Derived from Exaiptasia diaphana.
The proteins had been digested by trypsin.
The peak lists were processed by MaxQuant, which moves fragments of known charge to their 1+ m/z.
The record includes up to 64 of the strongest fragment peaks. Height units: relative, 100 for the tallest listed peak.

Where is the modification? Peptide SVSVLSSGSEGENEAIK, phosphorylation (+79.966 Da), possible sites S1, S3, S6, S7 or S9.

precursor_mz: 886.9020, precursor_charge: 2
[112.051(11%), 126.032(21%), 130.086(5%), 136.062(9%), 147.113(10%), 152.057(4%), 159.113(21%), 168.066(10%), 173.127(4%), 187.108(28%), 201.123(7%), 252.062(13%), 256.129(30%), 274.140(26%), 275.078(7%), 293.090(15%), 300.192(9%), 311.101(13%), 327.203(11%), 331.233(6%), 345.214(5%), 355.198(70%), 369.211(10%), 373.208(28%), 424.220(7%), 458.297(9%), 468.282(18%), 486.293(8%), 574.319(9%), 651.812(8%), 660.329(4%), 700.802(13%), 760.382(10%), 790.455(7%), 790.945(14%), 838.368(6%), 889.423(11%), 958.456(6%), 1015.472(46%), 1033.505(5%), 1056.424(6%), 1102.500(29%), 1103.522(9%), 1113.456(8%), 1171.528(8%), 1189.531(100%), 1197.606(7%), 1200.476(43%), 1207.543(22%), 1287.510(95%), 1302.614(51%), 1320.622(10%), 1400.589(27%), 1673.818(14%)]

Site = S9; peptide = SVSVLSSGS(ph)EGENEAIK. S9 accounts for y(9) at 1056.424 and y(10) at 1113.456, which S7 cannot do. Looking at y(9) at 1056.424, y(10) at 1113.456 and y(11) at 1200.476, the match is with S9, not with S6. What is seen for b(4) at 373.208, y(11) at 1200.476 and y(12) at 1287.510 fits S9 and does not fit S3.

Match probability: 99%
Peak identities:
130.086 y(1)-NH3
147.113 y(1)
159.113 a(2)
173.127 internal LS-CO
187.108 b(2)
201.123 internal LS
256.129 b(3)-H2O
274.140 b(3)
300.192 internal SVL
331.233 y(3)
345.214 a(4)
355.198 b(4)-H2O
373.208 b(4)
458.297 a(5)
468.282 b(5)-H2O
486.293 b(5)
574.319 y(5)
651.812 y(13)-H3PO4(2+)
700.802 y(13)(2+)
760.382 y(7)
889.423 y(8)
958.456 y(9)-H3PO4
1015.472 y(10)-H3PO4
1056.424 y(9)
1102.500 y(11)-H3PO4
1113.456 y(10)
1189.531 y(12)-H3PO4
1200.476 y(11)
1287.510 y(12)
1302.614 y(13)-H3PO4
1400.589 y(13)